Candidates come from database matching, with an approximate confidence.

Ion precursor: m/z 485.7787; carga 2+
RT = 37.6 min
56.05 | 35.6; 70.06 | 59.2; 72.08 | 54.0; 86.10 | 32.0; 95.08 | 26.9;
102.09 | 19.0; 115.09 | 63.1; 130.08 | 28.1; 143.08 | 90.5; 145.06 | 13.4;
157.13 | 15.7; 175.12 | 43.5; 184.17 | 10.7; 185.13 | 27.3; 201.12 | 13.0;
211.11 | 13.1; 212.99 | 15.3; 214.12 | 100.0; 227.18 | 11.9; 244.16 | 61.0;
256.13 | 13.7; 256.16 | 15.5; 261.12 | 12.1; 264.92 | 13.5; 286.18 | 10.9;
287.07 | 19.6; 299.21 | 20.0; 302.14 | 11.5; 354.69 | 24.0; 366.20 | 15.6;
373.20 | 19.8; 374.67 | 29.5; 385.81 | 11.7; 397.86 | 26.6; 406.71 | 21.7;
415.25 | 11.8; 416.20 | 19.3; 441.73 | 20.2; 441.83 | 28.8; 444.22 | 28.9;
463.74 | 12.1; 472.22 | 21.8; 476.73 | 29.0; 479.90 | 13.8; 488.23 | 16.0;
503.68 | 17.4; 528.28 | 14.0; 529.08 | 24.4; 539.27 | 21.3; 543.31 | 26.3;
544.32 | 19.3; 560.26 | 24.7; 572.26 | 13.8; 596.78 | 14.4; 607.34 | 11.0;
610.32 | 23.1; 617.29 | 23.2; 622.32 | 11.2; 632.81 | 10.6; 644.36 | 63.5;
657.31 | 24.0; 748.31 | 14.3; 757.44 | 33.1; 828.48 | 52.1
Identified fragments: 70.06 imm(P), 72.08 imm(V), 86.10 imm(L/I), 115.09 a2, 130.08 y1-NH3, 143.08 b2, 157.13 int(AL-CO), 185.13 int(AL), 214.12 b3, 244.16 y2, 256.16 int(AAL), 286.18 int(ALT), 543.31 y5, 610.32 b7-H2O, 644.36 y6, 757.44 y7, 828.48 y8
Peptide: AAALTQ(+0.98)AVPK
How sure: 75%

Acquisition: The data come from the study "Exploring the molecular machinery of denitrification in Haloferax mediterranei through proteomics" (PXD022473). Organism(s): Haloferax mediterranei ATCC 33500. Enzymatic digestion was performed using trypsin. Fragmentation used: CID.